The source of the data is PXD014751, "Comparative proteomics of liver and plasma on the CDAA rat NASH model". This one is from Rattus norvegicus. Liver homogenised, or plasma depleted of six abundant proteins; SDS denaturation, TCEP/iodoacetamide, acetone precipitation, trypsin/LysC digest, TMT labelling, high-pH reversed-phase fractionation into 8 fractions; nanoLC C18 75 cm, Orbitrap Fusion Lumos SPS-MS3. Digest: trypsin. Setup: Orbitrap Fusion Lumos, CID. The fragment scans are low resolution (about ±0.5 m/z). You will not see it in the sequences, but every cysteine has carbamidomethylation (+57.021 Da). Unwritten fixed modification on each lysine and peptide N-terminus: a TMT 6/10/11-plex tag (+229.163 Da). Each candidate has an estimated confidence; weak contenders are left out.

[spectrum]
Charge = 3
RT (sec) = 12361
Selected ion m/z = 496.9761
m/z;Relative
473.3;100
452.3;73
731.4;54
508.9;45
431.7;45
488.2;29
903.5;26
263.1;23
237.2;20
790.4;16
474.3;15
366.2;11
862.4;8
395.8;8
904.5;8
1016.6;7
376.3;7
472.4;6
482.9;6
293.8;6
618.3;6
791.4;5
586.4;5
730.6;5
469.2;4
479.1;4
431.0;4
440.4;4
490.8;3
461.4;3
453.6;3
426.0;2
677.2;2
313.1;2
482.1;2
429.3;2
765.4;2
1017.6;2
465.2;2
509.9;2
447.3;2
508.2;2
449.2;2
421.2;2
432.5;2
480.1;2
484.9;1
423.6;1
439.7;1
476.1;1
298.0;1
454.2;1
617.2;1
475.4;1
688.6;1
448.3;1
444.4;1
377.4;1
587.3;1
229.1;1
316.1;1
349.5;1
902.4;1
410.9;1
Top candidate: NAFDLLLPK, 0.70
Precursor neutral mass: 1487.906 Da
Peak annotations: y2++ = 237.2; y3++ = 293.8; y1 = 376.3; y1 13C = 377.4; b5++ = 395.8; b6++ = 452.3; y2 = 473.3; y2 13C = 474.3; b7++ = 508.9; y3 = 586.4; y3 13C = 587.3; b4 = 677.2; b5 = 790.4; b5 13C = 791.4; b6 = 903.5; b6 13C = 904.5; b7 = 1016.6; b7 13C = 1017.6